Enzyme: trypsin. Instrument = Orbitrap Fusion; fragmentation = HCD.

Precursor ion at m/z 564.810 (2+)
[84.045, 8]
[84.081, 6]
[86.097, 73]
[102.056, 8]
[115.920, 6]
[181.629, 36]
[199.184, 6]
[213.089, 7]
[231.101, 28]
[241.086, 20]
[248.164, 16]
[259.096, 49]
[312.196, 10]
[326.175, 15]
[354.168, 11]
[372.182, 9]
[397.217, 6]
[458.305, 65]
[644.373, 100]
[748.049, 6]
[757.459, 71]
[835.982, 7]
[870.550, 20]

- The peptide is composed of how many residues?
  Number of residues: 10.

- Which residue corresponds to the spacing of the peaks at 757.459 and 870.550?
  Delta = 113.091; match: leucine or isoleucine (L/I) (residue mass 113.084).

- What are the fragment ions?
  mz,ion
248.16,y2 +TK
458.31,y4 +PL
644.37,y6 +GE
757.46,y7 +L
870.55,y8 +I
259.10,b2 +EE
372.18,b3 +I
241.09,b2-H2O
354.17,b3-H2O
102.06,a1
231.10,a2
312.20,internal PLT
397.22,internal LGEP
84.05,immonium E-H2O
84.08,immonium K-NH3
86.10,immonium L/I

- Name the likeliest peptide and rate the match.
  #1 EEILGEPLTK | 0.99

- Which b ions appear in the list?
  b2 and b3.

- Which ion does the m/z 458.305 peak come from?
  m/z 458.305 is labelled y4, which refers to the last 4 residues (PLTK), charge 1+.